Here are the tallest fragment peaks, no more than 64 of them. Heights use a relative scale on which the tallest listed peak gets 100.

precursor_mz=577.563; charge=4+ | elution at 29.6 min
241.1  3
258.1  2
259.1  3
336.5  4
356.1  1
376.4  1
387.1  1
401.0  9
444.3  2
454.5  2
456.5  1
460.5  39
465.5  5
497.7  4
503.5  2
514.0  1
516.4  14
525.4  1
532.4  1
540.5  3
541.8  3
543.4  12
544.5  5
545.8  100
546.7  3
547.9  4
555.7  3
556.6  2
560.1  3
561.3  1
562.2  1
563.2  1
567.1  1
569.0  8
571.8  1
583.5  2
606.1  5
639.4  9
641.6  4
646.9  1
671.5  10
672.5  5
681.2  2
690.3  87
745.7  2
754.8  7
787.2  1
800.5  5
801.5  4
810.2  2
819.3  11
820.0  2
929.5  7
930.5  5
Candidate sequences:
- [TMT6plex]-LTVQEEPATTNREPSHIR, secure
Modifications: a TMT 6/10/11-plex tag on the N-terminus; Bonds covered: 6 of 17; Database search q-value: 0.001; Source protein: Glutathione S-transferase C-terminal domain-containing protein (GSTCD, Q8NEC7); Residues: 246-263
Peak identities: 401.0 [b5^2] | 460.5 [y12^3] | 543.4 [b3] | 544.5 [b3 iso1] | 555.7 [y9^2] | 606.1 [y10^2] | 671.5 [b4] | 672.5 [b4 iso1] | 690.3 [y12^2] | 800.5 [b5] | 819.3 [y14^2] | 929.5 [b6] | 930.5 [b6 iso1]

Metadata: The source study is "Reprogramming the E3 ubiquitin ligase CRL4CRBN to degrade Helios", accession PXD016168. organism=Homo sapiens. Conditions of this sample: run type: fraction series; strain: Jurkat; material: cells; health: T-cell acute lymphoblastic leukemia cell line; time: 4 hours; tmt channels: vehicle (DMSO) x3, ALV1 1 µM, ALV2 1 µM; fraction: 17. The enzyme used for digestion was trypsin. Mass spectrometer Orbitrap Fusion Lumos, fragmentation CID. Fragment m/z values are accurate only to about 0.5.